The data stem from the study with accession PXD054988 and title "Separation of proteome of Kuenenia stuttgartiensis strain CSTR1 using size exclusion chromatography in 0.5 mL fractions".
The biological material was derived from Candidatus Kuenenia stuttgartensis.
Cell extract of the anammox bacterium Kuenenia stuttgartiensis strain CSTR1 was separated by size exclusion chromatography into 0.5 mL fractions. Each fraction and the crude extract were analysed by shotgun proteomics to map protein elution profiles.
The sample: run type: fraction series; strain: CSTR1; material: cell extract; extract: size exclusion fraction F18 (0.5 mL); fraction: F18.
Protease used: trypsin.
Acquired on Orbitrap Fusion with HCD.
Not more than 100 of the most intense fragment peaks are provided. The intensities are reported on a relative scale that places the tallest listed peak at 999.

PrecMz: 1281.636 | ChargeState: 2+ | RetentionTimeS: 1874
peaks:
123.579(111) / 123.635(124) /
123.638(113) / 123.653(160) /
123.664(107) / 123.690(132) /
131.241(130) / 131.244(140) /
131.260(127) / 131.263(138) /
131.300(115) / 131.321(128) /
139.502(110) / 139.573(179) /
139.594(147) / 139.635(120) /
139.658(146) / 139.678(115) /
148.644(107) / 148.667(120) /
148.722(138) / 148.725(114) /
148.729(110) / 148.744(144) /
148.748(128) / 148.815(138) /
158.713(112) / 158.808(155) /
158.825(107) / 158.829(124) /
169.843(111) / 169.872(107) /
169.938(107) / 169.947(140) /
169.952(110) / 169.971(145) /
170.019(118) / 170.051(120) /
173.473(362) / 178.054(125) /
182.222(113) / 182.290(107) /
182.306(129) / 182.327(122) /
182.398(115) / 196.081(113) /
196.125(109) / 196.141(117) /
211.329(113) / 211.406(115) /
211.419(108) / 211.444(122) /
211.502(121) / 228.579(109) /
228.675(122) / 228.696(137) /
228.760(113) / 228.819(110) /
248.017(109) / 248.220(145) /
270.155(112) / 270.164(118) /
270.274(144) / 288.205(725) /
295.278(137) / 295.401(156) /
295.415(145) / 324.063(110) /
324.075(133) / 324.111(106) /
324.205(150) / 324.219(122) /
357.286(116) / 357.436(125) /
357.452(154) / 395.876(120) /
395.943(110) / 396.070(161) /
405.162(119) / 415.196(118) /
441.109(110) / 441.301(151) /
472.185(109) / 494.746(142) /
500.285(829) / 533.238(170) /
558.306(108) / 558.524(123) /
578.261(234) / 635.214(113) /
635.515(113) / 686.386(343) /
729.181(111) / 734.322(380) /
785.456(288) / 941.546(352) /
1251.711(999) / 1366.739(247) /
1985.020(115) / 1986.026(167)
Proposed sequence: AASANYPFC(+57.02)TIDPNVGVVSVPDIR [0.90]
Mods: carbamidomethylation on C9
Chemical formula: C113H176N30O36S
Theoretical neutral mass: 2561.2584 Da
From protein: Ribosome-binding ATPase YchF (ychF, Q1PWD1)
Protein positions: 27-50
Neutral mass: 2561.257 Da
Residues whose order the peaks leave open: A1-N5, P7-I11, P13-V15, G16-V17, S19-V20, P21-D22, I23-R24
Peak assignments: 288.21 y2 | 405.16 internal-PFC(+57.02) | 415.20 b5 | 500.29 y4 | 578.26 b6 | 686.39 y6 | 734.32 internal-PFC(+57.02)TID | 785.46 y7 | 941.55 y9 | 1251.71 y12 | 1366.74 y13 | 1985.02 y18 | 1986.03 y18 isotope